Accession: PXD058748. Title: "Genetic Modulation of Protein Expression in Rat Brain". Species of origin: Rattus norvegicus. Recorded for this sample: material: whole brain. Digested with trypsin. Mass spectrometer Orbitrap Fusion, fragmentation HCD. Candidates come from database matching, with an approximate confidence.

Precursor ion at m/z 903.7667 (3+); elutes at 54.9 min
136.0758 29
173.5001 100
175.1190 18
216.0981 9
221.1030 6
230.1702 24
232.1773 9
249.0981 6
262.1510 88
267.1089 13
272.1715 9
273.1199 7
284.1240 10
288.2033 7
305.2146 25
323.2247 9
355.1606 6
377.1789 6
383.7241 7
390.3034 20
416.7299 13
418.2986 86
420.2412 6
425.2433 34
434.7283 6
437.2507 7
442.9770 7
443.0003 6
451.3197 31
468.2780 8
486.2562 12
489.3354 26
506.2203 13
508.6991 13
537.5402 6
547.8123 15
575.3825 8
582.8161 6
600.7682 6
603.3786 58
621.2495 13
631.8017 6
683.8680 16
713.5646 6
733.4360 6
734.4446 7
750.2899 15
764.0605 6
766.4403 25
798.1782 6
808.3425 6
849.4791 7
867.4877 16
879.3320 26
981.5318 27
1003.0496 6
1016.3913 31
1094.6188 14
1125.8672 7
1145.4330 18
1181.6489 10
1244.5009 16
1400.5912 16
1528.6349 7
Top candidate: [TMTpro]-LANYTNLSQGVVEHEEDEDSR
How sure: 99%
PTMs: a TMTpro tag on the N-terminus
Elemental formula: C107[13C]7H178N30[15N]2O44
Mass error: -2.5 ppm
Backbone bonds with an ion: 19 of 20
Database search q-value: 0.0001
Protein match: Solute carrier family 12 member 7 (Slc12a7, Q5RK27)
Measured neutral mass: 2708.278 Da
Stretches of unproven order: G10-V11
Assignments:
- imm. Y, 136.0758
- y1, 175.1190
- internal TN, 216.0981
- internal EH-H2O, 249.0981
- y2, 262.1510
- internal EH, 267.1089
- internal SQG, 273.1199
- cleaved tag, 305.2146
- y3, 377.1789
- a1, 390.3034
- b1, 418.2986
- b2, 489.3354
- y4, 506.2203
- y8 2+, 508.6991
- a3, 575.3825
- b3, 603.3786
- y5, 621.2495
- y6, 750.2899
- b4, 766.4403
- y14 2+, 808.3425
- b5-H2O, 849.4791
- b5, 867.4877
- y7, 879.3320
- b6, 981.5318
- y8, 1016.3913
- b7, 1094.6188
- y9, 1145.4330
- b8, 1181.6489
- y10, 1244.5009
- y12, 1400.5912